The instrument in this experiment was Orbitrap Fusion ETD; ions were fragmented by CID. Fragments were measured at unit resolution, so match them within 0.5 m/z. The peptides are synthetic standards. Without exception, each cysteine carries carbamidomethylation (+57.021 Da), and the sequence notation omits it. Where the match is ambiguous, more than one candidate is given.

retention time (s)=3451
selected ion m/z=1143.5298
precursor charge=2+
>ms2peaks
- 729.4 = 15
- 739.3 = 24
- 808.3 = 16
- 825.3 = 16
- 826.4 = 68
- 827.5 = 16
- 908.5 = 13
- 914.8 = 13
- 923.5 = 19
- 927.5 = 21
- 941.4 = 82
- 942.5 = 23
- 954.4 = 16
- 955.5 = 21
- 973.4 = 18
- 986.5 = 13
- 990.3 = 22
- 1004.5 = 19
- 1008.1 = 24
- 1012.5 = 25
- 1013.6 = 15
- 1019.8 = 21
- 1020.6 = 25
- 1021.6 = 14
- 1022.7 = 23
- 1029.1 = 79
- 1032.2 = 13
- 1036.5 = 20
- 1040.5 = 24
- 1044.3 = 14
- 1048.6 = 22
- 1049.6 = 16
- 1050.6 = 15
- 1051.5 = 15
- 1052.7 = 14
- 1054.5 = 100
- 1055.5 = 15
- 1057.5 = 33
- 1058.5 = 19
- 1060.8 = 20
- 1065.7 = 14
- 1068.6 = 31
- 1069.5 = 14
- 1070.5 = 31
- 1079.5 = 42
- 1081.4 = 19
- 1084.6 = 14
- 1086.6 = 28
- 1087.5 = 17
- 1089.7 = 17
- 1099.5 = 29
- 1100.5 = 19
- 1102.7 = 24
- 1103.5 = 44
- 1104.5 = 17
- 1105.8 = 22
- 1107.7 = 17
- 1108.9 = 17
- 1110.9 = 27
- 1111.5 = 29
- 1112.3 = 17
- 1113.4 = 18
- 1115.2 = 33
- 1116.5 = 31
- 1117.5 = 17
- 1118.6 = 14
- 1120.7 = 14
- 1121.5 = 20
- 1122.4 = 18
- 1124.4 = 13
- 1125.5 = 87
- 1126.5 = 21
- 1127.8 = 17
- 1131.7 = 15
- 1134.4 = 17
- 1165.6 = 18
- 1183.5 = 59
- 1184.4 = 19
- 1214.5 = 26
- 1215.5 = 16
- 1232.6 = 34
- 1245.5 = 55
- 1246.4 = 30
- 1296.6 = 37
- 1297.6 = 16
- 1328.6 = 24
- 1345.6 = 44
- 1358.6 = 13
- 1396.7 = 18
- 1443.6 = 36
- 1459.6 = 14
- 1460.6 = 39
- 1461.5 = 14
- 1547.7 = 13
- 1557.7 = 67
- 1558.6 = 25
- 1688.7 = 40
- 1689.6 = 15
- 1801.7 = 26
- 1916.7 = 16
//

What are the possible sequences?
GALQDLMNM[+15.9949]LELDSSGHLDGPG
Match probability: 0.90

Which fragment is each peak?
1054.5: y11+, 941.4: y10+, 1029.1: b19++, 826.4: y9+, 1557.7: y15+, 1183.5: y12+, 1103.5: b10+, 1345.6: b12+, 1079.5: y20++, 1688.7: y16+, 1460.6: b13+, 1296.6: y13+, 1443.6: y14+, 1232.6: b11+, 1057.5: b20++, 1115.2: y21++, 1086.6: b10-NH3+, 1214.5: b11-H2O+, 1801.7: y17+, 1558.6: y15+ iso1, 1328.6: b12-NH3+, 739.3: y8+, 942.5: y10+ iso1, 990.3: b9+, 1184.4: y12+ iso1, 973.4: b9-NH3+, 1087.5: b10-NH3+ iso1, 1104.5: b10+ iso1, 1297.6: y13+ iso1, 827.5: y9+ iso1, 1916.7: y18+, 825.3: b8-H2O+, 808.3: y9-H2O+, 729.4: b7+, 1055.5: y11+ iso1, 1689.6: y16+ iso1, 1461.5: b13+ iso1, 1547.7: b14+

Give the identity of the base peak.
m/z 1054.5: y11+, the last 11 residues (LDSSGHLDGPG), charge 1+.

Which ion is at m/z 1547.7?
Ion: b14+. m/z: 1547.7. Corresponds to the first 14 residues (GALQDLMNMLELDS), charge 1+.